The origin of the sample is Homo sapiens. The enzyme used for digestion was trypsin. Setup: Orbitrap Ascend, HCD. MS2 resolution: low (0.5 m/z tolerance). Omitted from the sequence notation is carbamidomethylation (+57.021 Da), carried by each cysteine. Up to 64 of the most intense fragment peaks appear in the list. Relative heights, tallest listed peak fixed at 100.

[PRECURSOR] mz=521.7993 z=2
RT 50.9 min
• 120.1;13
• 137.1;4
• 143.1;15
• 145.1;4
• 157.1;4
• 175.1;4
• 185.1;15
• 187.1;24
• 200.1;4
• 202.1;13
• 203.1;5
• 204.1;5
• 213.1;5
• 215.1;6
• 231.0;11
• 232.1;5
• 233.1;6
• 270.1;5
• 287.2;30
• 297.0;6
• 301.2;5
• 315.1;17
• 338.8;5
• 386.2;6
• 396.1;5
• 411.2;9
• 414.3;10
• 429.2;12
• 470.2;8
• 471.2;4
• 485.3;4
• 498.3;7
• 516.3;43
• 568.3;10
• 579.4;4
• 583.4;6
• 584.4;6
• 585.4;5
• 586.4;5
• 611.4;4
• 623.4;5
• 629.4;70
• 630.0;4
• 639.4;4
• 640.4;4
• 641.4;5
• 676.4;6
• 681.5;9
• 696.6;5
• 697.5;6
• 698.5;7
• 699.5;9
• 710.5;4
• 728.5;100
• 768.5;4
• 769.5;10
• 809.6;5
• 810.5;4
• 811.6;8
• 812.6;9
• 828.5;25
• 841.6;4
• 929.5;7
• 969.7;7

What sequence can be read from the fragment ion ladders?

The precursor ion (m/z 521.7993, charge 2+) has a neutral mass of 1041.584 Da.

y ions in order from the C-terminus, measured from water plus a proton (19.018):
y ion 185.1: +166.1 = a stretch that the mass alone does not identify
y ion 429.2: +244.1 = a gap that may be D + E, or F + P, or L/I + M, or M(+15.99) + P (this step gives no order)
y ion 516.3: +87.1 = S
y ion 629.4: +113.1 = L/I
y ion 728.5: +99.1 = V
y ion 841.6: +113.1 = L/I
Difference between MH+ and the last y ion: 201.0 = a gap that may be N + S (this step gives no order)

b series, read from the N-terminus, starting from a proton (1.007):
b2 145.1: +144.1 = a gap that may be G + S (this step gives no order)
b3 202.1: +57.0 = G
b4 315.1: +113.0 = L/I
b5 414.3: +99.2 = V

Partial sequence: [144.1 Da]GLVLS[244.1 Da][166.1 Da]. Mass does not tell L from I, so L stands for either.

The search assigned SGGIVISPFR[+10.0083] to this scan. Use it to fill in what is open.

Gap 144.1 -> SG (144.053)
Gap 244.1 -> PF (244.121)
Gap 166.1 -> R[+10.0083] (166.109)
Its calculated mass is 1041.585 Da, and the precursor gives 1041.584.

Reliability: 99%
Annotated peaks:
ion	m/z
y1	185.1
y3	429.2
y4	516.3
y5	629.4
y6	728.5
y7	841.6
b2	145.1
b3	202.1
b4	315.1
b5	414.3
y3-18	411.2
y4-18	498.3
y5-18	611.4
a4	287.2
a5	386.2
a7	586.4
immonium F	120.1